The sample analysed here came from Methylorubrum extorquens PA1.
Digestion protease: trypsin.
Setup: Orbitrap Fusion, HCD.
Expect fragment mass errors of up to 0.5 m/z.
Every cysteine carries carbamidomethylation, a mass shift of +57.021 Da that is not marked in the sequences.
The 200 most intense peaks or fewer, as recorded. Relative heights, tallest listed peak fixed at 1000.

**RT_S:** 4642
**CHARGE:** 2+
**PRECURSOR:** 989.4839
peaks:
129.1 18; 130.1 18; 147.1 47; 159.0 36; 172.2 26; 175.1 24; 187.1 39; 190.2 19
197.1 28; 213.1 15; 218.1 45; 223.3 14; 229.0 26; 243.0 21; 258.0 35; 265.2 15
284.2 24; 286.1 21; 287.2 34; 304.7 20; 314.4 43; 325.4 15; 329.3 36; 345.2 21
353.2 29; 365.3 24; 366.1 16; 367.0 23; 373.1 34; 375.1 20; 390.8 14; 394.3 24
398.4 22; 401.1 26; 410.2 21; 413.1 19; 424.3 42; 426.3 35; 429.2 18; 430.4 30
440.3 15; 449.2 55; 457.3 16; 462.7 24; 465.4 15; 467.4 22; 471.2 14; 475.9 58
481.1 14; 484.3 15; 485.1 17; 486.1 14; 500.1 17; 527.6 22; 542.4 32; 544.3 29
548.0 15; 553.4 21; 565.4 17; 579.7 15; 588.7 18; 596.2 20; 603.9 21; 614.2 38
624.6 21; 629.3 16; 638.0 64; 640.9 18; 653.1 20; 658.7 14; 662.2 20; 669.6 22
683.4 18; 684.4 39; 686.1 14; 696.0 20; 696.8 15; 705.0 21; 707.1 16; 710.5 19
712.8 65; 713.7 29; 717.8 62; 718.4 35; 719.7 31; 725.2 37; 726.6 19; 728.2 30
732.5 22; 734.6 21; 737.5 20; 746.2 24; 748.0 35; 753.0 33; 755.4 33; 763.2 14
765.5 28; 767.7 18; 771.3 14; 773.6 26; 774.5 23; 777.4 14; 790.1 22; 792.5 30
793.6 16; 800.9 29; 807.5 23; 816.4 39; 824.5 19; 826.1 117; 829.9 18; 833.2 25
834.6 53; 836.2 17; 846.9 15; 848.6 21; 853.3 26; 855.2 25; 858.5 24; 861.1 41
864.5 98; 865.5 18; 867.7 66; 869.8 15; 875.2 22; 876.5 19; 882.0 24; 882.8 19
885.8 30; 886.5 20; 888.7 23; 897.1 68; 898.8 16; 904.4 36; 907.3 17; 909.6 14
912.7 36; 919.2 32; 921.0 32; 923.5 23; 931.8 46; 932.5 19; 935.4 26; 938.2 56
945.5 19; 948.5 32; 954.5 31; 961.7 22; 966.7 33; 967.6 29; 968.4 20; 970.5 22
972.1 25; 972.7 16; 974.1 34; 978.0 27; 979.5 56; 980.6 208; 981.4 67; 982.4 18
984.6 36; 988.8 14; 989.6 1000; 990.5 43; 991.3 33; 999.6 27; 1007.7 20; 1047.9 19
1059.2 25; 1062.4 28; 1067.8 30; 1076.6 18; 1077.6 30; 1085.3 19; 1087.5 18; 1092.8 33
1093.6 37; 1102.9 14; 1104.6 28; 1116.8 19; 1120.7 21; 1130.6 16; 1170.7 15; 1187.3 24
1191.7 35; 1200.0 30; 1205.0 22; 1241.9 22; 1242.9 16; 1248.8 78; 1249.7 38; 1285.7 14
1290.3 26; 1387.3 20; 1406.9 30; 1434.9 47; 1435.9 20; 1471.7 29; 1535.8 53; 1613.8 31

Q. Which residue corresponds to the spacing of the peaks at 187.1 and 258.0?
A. The peaks are 70.9 apart, matching alanine (A) with residue mass 71.0.

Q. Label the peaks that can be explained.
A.
147.1: y1 +K
218.1: y2 +A
365.3: y3 +F
765.5: y6 +RED
864.5: y7 +V
979.5: y8 +D
1191.7: y10 +VL
1248.8: y11 +G
1535.8: y13 +TW
187.1: b2 +DA
258.0: b3 +A
329.3: b4 +A
544.3: b6 +NT
999.6: b10
1613.8: b15
129.1: y1-H2O
130.1: y1-NH3
980.6: p-H2O++
865.5: y7 13C
1249.7: y11 13C

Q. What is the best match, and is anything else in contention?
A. DAAANTWGVLDVREDFAK - 0.99

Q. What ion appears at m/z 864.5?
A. m/z 864.5: y7, the last 7 residues (VREDFAK), charge 1+.

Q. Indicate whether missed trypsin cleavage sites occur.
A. 1 altogether: after R13.